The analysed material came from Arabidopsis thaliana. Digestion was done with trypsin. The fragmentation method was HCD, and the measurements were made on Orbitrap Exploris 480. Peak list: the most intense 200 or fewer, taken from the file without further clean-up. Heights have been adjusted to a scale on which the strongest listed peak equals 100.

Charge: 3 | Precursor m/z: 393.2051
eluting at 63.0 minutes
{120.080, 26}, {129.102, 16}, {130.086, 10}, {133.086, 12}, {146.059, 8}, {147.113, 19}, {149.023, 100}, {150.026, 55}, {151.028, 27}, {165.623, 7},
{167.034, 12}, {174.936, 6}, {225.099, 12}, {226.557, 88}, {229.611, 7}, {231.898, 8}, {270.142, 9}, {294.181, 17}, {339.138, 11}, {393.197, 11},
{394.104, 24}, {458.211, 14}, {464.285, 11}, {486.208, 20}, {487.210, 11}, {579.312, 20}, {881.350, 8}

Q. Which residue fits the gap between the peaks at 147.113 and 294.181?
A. The peaks are 147.068 apart, matching phenylalanine (F) with residue mass 147.068.

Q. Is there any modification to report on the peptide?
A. No reportable modification.

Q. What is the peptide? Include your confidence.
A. SHGGFLDGLFK (confident)

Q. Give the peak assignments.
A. 120.080 F immonium; 129.102 y1-H2O; 130.086 y1-NH3; 147.113 y1; 225.099 b2; 294.181 y2; 339.138 b4; 458.211 a5; 464.285 y4; 486.208 b5; 487.210 b5 13C; 579.312 y5